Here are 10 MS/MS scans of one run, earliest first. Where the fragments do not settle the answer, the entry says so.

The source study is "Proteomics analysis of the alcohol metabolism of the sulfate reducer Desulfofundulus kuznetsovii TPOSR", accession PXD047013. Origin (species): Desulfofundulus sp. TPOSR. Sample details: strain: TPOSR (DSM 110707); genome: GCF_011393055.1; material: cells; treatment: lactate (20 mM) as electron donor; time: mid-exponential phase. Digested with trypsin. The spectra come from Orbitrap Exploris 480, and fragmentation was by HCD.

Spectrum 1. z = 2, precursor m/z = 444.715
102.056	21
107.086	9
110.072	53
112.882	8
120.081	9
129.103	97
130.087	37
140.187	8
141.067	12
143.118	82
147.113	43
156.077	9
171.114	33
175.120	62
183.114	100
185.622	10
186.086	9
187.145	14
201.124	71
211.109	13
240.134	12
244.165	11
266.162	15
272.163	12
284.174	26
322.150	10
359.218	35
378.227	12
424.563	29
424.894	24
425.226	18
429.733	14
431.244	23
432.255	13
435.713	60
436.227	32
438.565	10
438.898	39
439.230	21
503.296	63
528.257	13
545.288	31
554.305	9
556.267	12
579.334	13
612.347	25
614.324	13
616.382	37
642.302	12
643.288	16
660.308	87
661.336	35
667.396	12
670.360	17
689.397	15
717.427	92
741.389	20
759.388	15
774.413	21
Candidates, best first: {"EVDNFHK": "98%"}
Interpreted peaks:
y1-H2O	129.103
y5	660.308
a2	201.124
precursor-H2O 2+	435.713
imm(H)	110.072
y1	147.113
y1-NH3	130.087
y4	545.288
y2	284.174
y3	431.244
a1	102.056
y5-NH3	643.288
y2-H2O	266.162
y6	759.388
y4-NH3	528.257
b2-H2O	211.109
y5-H2O	642.302
y5-NH3 2+	322.150
imm(F)	120.081
Probably co-isolated: AVTIAKER [z=2] - b2 171.114, y1 175.120, b3 272.163, y4 503.296, y5 616.382, y6 717.427

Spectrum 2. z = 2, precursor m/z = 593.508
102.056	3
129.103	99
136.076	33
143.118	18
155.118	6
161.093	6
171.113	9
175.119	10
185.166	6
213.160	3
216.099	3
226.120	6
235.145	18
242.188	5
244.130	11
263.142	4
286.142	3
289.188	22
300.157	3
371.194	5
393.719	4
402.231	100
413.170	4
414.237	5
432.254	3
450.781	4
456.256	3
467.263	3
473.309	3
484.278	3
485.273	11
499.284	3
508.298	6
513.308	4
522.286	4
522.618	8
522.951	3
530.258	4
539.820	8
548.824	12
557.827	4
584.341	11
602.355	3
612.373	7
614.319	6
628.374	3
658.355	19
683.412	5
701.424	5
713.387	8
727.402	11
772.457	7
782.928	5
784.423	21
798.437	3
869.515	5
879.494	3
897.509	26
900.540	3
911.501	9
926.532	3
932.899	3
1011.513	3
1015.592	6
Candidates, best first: no confident match

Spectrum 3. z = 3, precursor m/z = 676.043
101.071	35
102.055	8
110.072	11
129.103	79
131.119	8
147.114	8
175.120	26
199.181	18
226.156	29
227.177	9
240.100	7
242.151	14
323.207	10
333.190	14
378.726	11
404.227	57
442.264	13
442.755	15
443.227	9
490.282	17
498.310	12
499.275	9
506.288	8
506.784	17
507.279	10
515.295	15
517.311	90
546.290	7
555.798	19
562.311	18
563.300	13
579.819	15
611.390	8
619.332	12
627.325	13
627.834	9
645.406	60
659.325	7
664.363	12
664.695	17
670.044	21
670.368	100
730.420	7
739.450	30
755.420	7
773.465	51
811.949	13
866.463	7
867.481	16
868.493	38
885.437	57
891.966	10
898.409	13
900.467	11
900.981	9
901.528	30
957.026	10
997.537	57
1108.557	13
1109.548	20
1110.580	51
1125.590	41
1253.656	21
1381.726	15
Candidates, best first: {"LLDRLQEEQQQKIASAR": "99%"}
Interpreted peaks:
precursor-NH3 3+	670.368
y5	517.311
y6	645.406
b8	997.537
y4	404.227
y7	773.465
b9	1125.590
b7	868.493
imm(Q)	101.071
b6	739.450
y8	901.528
y1	175.120
b10	1253.656
precursor-H2O 3+	670.044
y14 3+	562.311
a2	199.181
y9-NH3 2+	506.784
y10 2+	579.819
b11	1381.726
y9 2+	515.295
y8-NH3 2+	442.755
LQ internal	242.151
y3	333.190
b10 2+	627.325
b9 2+	563.300
b13 2+	811.949
b9-NH3	1108.557
y8-H2O 2+	442.264
b4	498.310
y15 2+	900.467
y7-NH3 2+	378.726
y15-NH3 2+	891.966
y16 2+	957.026
y6 2+	323.207
b2	227.177
b8 2+	499.275
y9-H2O 2+	506.288
imm(E)	102.055
b5	611.390

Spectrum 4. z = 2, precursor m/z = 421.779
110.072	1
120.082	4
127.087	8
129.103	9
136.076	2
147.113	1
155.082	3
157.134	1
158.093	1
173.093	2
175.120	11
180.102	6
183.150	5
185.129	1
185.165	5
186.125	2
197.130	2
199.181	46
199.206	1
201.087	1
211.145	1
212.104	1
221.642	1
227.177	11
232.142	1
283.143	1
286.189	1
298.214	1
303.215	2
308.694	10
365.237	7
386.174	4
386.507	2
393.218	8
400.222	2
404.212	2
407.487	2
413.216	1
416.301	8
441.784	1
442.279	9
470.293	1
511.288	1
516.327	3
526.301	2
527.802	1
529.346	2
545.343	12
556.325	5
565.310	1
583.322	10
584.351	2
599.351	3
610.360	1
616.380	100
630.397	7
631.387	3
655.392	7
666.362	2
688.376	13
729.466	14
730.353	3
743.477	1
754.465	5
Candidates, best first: {"LIAELRK": "95%"}
Interpreted peaks:
y5	616.380
a2	199.181
y6	729.466
y4	545.343
b2	227.177
y5 2+	308.694
y1-H2O	129.103
y3	416.301
y6 2+	365.237
y5-NH3	599.351
y2	303.215
AE-CO internal	173.093
y2-NH3	286.189
IA-CO internal	157.134
y1	147.113
IA internal	185.129
AE internal	201.087
b3	298.214

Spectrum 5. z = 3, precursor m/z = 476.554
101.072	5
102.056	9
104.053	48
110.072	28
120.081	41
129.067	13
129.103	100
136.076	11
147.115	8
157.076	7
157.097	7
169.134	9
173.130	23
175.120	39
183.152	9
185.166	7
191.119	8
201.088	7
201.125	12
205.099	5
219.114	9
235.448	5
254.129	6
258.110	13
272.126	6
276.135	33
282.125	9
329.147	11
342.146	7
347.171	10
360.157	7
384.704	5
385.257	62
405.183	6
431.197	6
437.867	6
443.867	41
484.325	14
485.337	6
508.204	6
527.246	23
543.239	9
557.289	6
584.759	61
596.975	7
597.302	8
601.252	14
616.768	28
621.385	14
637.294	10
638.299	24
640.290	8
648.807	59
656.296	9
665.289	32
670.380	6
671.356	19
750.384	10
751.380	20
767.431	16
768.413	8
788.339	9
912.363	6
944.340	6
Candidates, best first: unknown

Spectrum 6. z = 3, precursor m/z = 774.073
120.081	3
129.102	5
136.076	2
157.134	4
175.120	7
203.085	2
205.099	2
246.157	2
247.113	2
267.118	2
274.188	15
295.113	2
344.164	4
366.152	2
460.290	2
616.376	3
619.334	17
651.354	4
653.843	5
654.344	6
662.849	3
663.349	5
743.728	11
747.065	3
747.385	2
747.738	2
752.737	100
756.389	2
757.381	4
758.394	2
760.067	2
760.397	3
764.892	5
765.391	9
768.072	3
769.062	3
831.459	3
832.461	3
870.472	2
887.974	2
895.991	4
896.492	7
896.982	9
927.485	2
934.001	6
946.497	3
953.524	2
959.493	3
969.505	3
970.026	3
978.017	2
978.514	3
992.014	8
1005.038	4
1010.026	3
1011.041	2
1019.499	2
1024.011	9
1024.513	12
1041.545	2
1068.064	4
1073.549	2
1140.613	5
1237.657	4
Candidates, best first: unidentified

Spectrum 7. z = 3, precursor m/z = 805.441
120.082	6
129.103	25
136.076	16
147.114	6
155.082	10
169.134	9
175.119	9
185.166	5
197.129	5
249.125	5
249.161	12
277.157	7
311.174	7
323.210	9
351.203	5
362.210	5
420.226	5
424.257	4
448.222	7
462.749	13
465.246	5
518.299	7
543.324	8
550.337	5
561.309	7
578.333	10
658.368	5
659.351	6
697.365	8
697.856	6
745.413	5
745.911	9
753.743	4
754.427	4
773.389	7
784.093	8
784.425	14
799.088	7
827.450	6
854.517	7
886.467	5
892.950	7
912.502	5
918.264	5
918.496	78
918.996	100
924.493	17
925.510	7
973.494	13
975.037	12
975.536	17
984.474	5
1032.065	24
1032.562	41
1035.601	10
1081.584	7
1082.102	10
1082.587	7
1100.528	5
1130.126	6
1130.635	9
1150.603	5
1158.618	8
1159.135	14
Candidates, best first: unknown

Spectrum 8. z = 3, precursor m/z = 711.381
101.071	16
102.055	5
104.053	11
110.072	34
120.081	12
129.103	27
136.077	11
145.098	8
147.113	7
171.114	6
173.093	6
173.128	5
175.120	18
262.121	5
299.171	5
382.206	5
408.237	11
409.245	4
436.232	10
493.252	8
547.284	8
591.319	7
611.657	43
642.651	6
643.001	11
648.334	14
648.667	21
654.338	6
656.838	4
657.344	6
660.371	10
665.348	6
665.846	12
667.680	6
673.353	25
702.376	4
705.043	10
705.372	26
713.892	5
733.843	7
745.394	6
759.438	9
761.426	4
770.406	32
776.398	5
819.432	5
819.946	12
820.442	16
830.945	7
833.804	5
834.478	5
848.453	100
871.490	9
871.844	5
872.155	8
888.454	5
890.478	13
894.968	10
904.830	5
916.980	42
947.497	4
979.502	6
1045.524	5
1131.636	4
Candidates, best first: no reliable match

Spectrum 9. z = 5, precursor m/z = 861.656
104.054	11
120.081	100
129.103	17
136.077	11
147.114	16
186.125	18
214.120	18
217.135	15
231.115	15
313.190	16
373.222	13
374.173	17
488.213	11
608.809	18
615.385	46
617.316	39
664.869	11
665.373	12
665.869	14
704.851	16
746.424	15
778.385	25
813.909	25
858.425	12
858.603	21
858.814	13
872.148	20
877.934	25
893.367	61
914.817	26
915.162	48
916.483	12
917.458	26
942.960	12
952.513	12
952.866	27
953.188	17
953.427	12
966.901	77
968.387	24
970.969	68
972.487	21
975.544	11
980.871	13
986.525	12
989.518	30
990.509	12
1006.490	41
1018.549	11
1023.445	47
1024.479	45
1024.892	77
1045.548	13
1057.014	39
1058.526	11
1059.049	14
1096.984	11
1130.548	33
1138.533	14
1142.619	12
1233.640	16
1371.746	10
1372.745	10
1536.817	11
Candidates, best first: {"NVVLEKKFGSPMITNDGVTIAREIELTDPFENMGAQLVK": "90%"}
Interpreted peaks:
imm(F)	120.081
y6	615.385
y11 2+	617.316
y9	989.518
b25 3+	914.817
y9-NH3	972.487
b2	214.120
y11-NH3 2+	608.809
a2	186.125
y1-H2O	129.103
PFE internal	374.173
y11	1233.640
b3	313.190
y1	147.114
y7	746.424
b12 2+	665.869
y18 2+	1045.548
b26 3+	952.513
imm(M)	104.054
b25 2+	1371.746

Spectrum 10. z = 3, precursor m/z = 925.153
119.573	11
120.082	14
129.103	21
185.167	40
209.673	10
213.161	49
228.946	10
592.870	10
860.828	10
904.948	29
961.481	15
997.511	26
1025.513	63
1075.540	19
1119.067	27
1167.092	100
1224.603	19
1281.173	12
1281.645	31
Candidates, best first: {"IVIDPSVGALGYGIEYAYSIMERTR": "90%"}
Interpreted peaks:
y21 2+	1167.092
y18 2+	1025.513
b2	213.161
a2	185.167
y15 2+	904.948
y22 2+	1224.603
y16 2+	961.481